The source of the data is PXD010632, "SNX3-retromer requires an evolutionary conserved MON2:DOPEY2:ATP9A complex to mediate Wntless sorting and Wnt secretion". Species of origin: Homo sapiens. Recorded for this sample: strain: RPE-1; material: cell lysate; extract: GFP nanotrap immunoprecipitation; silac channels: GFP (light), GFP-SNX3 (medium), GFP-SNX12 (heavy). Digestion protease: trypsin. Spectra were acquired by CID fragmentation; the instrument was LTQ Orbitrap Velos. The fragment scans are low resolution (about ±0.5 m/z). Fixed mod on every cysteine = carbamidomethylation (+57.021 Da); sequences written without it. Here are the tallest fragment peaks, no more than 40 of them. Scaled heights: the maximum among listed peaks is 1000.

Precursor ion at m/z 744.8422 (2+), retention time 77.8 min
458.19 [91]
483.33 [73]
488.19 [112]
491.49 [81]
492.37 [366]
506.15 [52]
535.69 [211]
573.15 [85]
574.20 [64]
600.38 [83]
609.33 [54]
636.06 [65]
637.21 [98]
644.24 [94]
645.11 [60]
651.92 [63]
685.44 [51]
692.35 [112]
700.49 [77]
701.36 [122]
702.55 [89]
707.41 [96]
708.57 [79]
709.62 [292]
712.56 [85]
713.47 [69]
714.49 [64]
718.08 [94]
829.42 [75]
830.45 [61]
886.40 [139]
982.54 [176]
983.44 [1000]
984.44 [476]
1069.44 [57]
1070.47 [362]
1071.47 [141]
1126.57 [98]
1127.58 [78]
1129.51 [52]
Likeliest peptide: EAAFSPGQQDWSR(+10.01) 99%
Modified residues: a heavy SILAC label on R13
Precursor error: +2.0 ppm
Intensity explained: 62%
Bond coverage: 8 of 12
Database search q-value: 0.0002
Protein: 182 kDa tankyrase-1-binding protein (TNKS1BP1, Q9C0C2)
Protein's organism: Homo sapiens
Measured neutral mass: 1487.670 Da
Annotated peaks: 983.44 = y8, 984.44 = y8 M+1, 492.37 = y8^2, 1070.47 = y9, 535.69 = y9^2, 1071.47 = y9 M+1, 886.40 = y7, 701.36 = y5, 488.19 = b5-H2O, 458.19 = y3, 573.15 = y4, 600.38 = y10-H2O^2, 829.42 = y6, 483.33 = y8-H2O^2, 609.33 = y10^2, 506.15 = b5